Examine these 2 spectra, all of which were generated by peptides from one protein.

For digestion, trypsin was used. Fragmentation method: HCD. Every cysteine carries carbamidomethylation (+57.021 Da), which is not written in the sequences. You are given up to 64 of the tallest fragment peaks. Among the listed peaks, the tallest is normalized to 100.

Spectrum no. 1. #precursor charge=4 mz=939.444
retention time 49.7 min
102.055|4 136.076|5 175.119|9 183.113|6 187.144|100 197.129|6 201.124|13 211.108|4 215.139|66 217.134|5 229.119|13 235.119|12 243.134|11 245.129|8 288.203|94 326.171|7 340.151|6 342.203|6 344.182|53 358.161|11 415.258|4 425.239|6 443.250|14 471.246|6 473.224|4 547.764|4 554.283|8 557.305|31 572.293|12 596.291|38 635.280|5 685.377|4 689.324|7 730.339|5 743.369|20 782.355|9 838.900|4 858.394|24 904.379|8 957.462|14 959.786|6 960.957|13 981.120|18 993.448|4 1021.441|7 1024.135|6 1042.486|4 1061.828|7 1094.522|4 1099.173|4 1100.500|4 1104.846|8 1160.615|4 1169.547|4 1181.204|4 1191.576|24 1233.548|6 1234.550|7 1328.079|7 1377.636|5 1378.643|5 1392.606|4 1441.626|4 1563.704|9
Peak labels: [(175.119, "y1 +R"), (288.203, "y2 +L"), (557.305, "y5 +PGD"), (743.369, "y7 +GE"), (858.394, "y8 +D"), (957.462, "y9 +V"), (1094.522, "y10 +H"), (547.764, "y10^2"), (1191.576, "y11 +P"), (596.291, "y11^2"), (1377.636, "y13 +GE"), (689.324, "y13^2"), (1563.704, "y15 +GE"), (782.355, "y15^2"), (838.900, "y16^2 +I"), (960.957, "y18^2 +PF"), (1042.486, "y19^2 +Y"), (981.120, "y27^3"), (1024.135, "y28^3 +E"), (1061.828, "y29^3 +I"), (1104.846, "y30^3 +E"), (215.139, "b2 +TL"), (344.182, "b3 +E"), (443.250, "b4 +V"), (572.293, "b5 +E"), (685.377, "b6 +I"), (1099.173, "b30^3"), (197.129, "b2-H2O"), (326.171, "b3-H2O"), (425.239, "b4-H2O"), (554.283, "b5-H2O"), (187.144, "a2"), (415.258, "a4"), (201.124, "int(EV-CO)"), (211.108, "int(EV-H2O)"), (217.134, "int(PF-CO)"), (229.119, "int(EV)"), (235.119, "int(PH)"), (243.134, "int(LE)"), (245.129, "int(PF)"), (340.151, "int(EVE-H2O)"), (342.203, "int(LEV)"), (358.161, "int(EVE)"), (471.246, "int(LEVE)"), (635.280, "int(PHVDGE)"), (102.055, "immonium E"), (136.076, "immonium Y"), (1378.643, "y13 isotope")]
Likeliest peptide: TLEVEIEPGVRDGM[Oxidation]EYPFIGEGEPHVDGEPGDLR
Conf.: firm
Alternatives: none in contention

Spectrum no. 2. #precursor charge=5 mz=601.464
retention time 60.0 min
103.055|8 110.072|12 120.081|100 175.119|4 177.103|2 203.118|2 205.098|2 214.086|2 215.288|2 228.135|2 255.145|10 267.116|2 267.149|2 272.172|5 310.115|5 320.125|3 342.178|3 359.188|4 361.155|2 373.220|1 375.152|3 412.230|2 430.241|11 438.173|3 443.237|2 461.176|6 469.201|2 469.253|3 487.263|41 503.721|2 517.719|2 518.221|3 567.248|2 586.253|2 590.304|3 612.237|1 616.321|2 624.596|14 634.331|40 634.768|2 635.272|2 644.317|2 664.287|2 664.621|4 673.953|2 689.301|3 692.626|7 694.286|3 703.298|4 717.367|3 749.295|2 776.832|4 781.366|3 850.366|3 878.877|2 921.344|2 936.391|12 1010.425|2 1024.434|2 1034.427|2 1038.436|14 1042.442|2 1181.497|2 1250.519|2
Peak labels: [(175.119, "y1 +R"), (272.172, "y2 +P"), (373.220, "y3 +T"), (430.241, "y4 +G"), (487.263, "y5 +G"), (634.331, "y6 +F"), (781.366, "y7 +M[Oxidation]"), (310.115, "b3 +DGH"), (438.173, "b4 +Q"), (612.237, "b6 +SS"), (749.295, "b7 +H"), (375.152, "b7^2"), (921.344, "b9 +GD"), (461.176, "b9^2"), (1034.427, "b10 +I"), (517.719, "b10^2"), (1181.497, "b11 +F"), (634.768, "b12^2 +S"), (703.298, "b13^2 +H"), (469.201, "b13^3"), (776.832, "b14^2 +F"), (518.221, "b14^3"), (850.366, "b15^2 +F"), (567.248, "b15^3"), (878.877, "b16^2 +G"), (586.253, "b16^3"), (936.391, "b17^2 +D"), (624.596, "b17^3"), (1038.436, "b19^2 +FG"), (692.626, "b19^3"), (255.145, "y2-NH3"), (412.230, "y4-H2O"), (469.253, "y5-H2O"), (616.321, "y6-H2O"), (717.367, "y7-CH4SO"), (1250.519, "b12-H2O"), (694.286, "b13-H2O^2"), (177.103, "int(FG-CO)"), (205.098, "int(FG)"), (320.125, "int(FGD)"), (110.072, "immonium H"), (120.081, "immonium F"), (635.272, "b12^2 isotope")]
Likeliest peptide: DGHQSSHGDIFSHFFGDFGFM[Oxidation]FGGTPR
Conf.: firm
Alternatives: none in contention

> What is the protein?
DnaJ homolog subfamily B member 11 (DNAJB11, Q9UBS4, Homo sapiens).

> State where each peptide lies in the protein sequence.
DGHQSSHGDIFSHFFGDFGFMFGGTPR (96-122), TLEVEIEPGVRDGMEYPFIGEGEPHVDGEPGDLR (207-240).

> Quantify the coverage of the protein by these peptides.
They cover 61 of 358 residues (17%).